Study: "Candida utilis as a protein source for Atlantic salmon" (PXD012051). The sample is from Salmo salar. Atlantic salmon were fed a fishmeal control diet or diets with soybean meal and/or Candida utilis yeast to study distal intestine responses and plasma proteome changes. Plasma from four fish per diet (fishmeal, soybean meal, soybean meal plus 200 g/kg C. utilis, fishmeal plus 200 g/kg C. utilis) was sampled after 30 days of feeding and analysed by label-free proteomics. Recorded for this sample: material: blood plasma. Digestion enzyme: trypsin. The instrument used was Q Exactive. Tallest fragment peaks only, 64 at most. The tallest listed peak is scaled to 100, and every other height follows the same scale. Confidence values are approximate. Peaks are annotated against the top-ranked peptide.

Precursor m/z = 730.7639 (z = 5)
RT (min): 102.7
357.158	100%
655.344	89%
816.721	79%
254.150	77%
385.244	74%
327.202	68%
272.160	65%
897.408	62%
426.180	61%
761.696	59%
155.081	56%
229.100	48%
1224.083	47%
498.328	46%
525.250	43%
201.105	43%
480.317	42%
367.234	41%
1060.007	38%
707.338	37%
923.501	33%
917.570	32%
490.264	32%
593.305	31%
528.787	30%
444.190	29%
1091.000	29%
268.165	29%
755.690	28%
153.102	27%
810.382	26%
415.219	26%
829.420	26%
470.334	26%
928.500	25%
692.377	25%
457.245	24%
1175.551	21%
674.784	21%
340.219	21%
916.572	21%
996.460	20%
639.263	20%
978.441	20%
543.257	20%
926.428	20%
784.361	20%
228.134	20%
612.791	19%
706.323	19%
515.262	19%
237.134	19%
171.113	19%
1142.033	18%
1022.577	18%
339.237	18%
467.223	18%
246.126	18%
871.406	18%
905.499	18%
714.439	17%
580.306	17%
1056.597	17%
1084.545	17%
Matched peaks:
- 457.245: y3
- 655.344: y5
- 996.460: y16²⁺
- 1175.551: y20²⁺
- 1224.083: y21²⁺
- 171.113: b2
- 272.160: b3
- 385.244: b4
- 498.328: b5
- 153.102: b2-H2O
- 254.150: b3-H2O
- 367.234: b4-H2O
- 480.317: b5-H2O
- 923.501: b9-H2O
- 1022.577: b10-H2O
- 470.334: a5
- 268.165: internal-PGI
- 327.202: internal-PTK
- 357.158: internal-PMQ
- 444.190: internal-PMQS
- 490.264: internal-PTKY
- 543.257: internal-PMQSV
- 593.305: internal-PGITSH
- 706.323: internal-PMQSVY
Best hit: IGTLLPMQSVYPGITSHVHVQMC[Carbamidomethyl]DKSDPTKYF
Assignment confidence: highly likely, 90%
Mods: carbamidomethylation on C23; Calculated mass: 3648.7779 Da; Precursor mass error: +1.4 ppm; Matched intensity: 46%; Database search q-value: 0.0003; Precursor neutral mass: 3648.783 Da; Order not fixed by the main ion series: I1-G2, P6-Y11, G13-S16, H17-D27, P28-T29, K30-F32